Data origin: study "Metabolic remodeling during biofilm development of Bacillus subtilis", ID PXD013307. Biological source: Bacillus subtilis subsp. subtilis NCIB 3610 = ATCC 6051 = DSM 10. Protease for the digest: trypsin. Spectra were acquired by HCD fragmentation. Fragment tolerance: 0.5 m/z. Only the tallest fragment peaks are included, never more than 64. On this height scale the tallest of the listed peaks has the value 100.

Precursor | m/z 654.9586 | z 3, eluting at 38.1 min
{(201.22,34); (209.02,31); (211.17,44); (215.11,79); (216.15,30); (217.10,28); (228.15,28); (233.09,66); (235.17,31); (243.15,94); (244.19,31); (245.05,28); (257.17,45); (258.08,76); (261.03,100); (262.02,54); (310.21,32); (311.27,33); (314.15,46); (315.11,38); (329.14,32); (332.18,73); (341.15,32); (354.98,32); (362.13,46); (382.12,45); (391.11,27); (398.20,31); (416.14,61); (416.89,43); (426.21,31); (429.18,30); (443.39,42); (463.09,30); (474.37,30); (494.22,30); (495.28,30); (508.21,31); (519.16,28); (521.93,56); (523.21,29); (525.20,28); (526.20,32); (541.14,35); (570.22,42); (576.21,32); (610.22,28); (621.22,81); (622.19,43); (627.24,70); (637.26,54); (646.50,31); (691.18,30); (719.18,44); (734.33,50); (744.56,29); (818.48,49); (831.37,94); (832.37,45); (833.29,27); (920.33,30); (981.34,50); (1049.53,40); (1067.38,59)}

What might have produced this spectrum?
- TC(+57.02)SNIDYDYPIVC(+57.02)TGGK (0.99)

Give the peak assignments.
261.03,y3 +GGK
362.13,y4 +T
621.22,y6 +VC(+57.02)
734.33,y7 +I
831.37,y8 +P
416.14,y8^2
637.26,y11^2 +YDY
463.09,b4
576.21,b5 +I
691.18,b6 +D
622.19,y6 isotope
832.37,y8 isotope

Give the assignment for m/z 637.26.
Peak m/z 637.26 -> y11^2: the last 11 residues (YDYPIVCTGGK), charge 2+.

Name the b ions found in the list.
b4, b5 and b6.

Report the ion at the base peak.
m/z 261.03 corresponds to y3, i.e. the last 3 residues (GGK), charge 1+.

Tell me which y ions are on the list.
y3, y4, y6, y7, y8 and y11.